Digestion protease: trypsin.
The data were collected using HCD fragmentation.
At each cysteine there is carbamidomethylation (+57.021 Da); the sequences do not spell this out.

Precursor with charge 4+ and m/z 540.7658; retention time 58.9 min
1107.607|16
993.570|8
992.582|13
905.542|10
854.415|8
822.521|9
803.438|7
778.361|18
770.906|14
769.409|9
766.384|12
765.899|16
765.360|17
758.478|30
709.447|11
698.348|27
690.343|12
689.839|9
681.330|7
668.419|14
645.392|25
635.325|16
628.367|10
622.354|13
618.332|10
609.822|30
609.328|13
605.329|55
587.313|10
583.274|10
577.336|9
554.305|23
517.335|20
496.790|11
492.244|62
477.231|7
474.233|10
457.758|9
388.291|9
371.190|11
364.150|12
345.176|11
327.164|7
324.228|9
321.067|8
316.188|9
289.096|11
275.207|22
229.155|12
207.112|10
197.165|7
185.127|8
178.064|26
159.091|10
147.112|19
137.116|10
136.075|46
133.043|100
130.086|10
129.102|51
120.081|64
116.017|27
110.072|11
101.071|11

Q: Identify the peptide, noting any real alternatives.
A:
* KSEFLCCQDSFLQEIKK: 99%

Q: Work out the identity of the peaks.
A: 101.071 [imm. Q], 120.081 [imm. F], 129.102 [y(1)-H2O], 130.086 [y(1)-NH3], 133.043 [imm. C(cam)], 147.112 [y(1)], 275.207 [y(2)], 289.096 [internal-CQ], 321.067 [internal-CC], 327.164 [b(3)-H2O], 345.176 [b(3)], 364.150 [internal-SEF], 371.190 [internal-LQE], 388.291 [y(3)], 474.233 [b(4)-H2O], 477.231 [internal-SEFL], 492.244 [b(4)], 496.790 [y(8)^2], 517.335 [y(4)], 554.305 [y(9)^2], 577.336 [a(5)], 587.313 [b(5)-H2O], 605.329 [b(5)], 609.328 [y(10)-H2O^2], 609.822 [y(10)-NH3^2], 618.332 [y(10)^2], 628.367 [y(5)-NH3], 645.392 [y(5)], 689.839 [y(11)-NH3^2], 690.343 [y(11)-NH3^2+i], 698.348 [y(11)^2], 758.478 [y(6)], 765.360 [b(6)], 778.361 [y(12)^2], 905.542 [y(7)], 992.582 [y(8)], 1107.607 [y(9)]

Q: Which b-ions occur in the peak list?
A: b3, b4, b5 and b6.

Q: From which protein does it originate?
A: DNA-directed RNA polymerase III subunit RPC1 (POLR3A, O14802), residues 955 to 971.

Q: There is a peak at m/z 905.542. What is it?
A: m/z 905.542 is due to y(7), that is, the last 7 residues (FLQEIKK), charge 1+.